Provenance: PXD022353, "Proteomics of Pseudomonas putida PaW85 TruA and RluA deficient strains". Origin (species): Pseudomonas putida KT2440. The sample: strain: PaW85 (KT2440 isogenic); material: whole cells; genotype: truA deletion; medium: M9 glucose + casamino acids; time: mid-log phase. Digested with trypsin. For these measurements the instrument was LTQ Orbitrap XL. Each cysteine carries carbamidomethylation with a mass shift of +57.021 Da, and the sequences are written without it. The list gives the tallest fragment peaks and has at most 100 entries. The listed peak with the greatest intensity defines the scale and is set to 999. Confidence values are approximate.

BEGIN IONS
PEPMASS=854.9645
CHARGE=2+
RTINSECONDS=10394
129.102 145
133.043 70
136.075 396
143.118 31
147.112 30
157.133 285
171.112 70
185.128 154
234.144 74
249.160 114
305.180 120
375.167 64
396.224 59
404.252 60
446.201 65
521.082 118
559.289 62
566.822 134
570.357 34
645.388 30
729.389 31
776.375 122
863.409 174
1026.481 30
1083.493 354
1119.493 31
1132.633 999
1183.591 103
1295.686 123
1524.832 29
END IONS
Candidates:
* AIAGTYPNYIQIVASK - very high
Modifications: none; Chemical formula: C79H125N19O23; Calculated mass: 1707.9196 Da; Intensity explained: 70%; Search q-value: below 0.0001; Protein match: C4-dicarboxylate ABC transporter (PP_3954, Q88FX3); Protein positions: 109-124; Neutral mass: 1707.914 Da
Assignments: 129.102 y1-18, 136.075 immonium Y, 143.118 int VA-28, 147.112 y1, 157.133 a2, 171.112 int VA, 185.128 b2, 234.144 y2, 305.180 y3, 375.167 int YPN, 396.224 b5-18, 404.252 y4, 559.289 b6-18, 566.822 y10^2, 645.388 y6, 729.389 int PNYIQI, 1132.633 y10, 1295.686 y11, 1524.832 y14